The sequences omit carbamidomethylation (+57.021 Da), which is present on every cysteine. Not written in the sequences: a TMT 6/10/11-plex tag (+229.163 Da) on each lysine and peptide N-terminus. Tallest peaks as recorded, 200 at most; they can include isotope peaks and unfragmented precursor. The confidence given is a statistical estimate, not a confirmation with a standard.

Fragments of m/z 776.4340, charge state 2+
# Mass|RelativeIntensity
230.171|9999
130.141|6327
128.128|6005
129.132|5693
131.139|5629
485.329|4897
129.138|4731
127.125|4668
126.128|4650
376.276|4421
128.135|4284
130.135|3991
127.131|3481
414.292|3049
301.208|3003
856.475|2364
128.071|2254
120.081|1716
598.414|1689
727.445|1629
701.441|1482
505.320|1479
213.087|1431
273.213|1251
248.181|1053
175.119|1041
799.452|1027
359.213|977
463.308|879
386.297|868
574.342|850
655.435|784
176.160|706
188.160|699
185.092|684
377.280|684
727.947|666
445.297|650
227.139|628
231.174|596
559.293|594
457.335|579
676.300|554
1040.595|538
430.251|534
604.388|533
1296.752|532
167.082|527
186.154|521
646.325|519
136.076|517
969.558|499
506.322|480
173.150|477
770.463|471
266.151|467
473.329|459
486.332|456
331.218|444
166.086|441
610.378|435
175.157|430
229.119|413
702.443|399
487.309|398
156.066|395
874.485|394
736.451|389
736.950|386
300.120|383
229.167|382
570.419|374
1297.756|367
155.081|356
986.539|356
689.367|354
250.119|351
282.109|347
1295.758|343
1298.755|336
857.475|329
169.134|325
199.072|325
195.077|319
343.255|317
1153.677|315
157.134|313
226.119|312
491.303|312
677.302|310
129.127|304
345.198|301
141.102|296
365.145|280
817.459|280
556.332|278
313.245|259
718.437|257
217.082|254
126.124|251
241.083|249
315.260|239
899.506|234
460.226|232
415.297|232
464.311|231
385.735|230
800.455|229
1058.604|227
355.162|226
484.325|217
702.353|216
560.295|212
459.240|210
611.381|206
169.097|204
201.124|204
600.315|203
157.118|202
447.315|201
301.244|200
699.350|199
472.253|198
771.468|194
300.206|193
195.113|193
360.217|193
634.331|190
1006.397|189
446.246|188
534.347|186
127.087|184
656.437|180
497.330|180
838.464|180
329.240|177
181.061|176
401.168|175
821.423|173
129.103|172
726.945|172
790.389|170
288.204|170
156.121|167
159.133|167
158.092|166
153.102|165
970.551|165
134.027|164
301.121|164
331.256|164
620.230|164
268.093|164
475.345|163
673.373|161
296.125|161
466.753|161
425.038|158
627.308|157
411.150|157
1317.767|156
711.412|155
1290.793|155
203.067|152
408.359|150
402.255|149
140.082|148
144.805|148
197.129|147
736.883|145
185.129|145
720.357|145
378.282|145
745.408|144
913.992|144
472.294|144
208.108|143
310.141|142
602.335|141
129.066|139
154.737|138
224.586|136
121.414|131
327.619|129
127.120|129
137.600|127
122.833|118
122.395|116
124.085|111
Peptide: ALAIGPQES(ph)K (firm)
Modified residues: phosphorylation on S9
Chemical formula: C60[13C]8H117N14[15N]2O22P
Matched intensity: 65%
Cleavages seen: 6 of 9
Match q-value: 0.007
From protein: Rab11 family-interacting protein 5 (Rab11fip5, Q6ZQ33)
Observed mass: 1550.853 Da
Residues the ladder does not order: P6-S9
Peak identities: tag ion = 230.171, reporter = 130.141, reporter = 128.128, reporter = 129.132, reporter = 131.139, b3 = 485.329, reporter = 129.138, reporter = 127.125, reporter = 126.128, y1 = 376.276, reporter = 128.135, reporter = 130.135, reporter = 127.131, b2 = 414.292, b1 = 301.208, y6-H3PO4 = 856.475, b4 = 598.414, precursor-H3PO4²⁺ = 727.445, a1 = 273.213, y5-H3PO4 = 799.452, a2 = 386.297, y3-H3PO4 = 574.342, b5 = 655.435, y1 isotope = 377.280, precursor-H3PO4²⁺ isotope = 727.947, y2-H3PO4 = 445.297, tag ion isotope = 231.174, a3 = 457.335, y8-H3PO4 = 1040.595, y7-H3PO4 = 969.558, b3 isotope = 486.332, a4 = 570.419, y6-H3PO4 isotope = 857.475, y9-H3PO4 = 1153.677, reporter = 129.127, reporter = 126.124, b2 isotope = 415.297, y5-H3PO4 isotope = 800.455, int. PQE = 355.162, b5 isotope = 656.437, y1 2nd isotope = 378.282, reporter = 127.120

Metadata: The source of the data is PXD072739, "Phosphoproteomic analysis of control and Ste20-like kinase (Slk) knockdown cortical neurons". The analysed material came from Mus musculus. Sample conditions: material: cultured cortical neurons; time: 14-15 days in vitro; medium: Basal Medium Eagle with B-27, FBS, glucose, L-glutamine; extract: phosphopeptide enrichment; mixed conditions: control vector (channels 126-128C) and Slk knockdown shRNA (channels 129N-131). Proteolysis: trypsin. The instrument in this experiment was Q Exactive; ions were fragmented by HCD.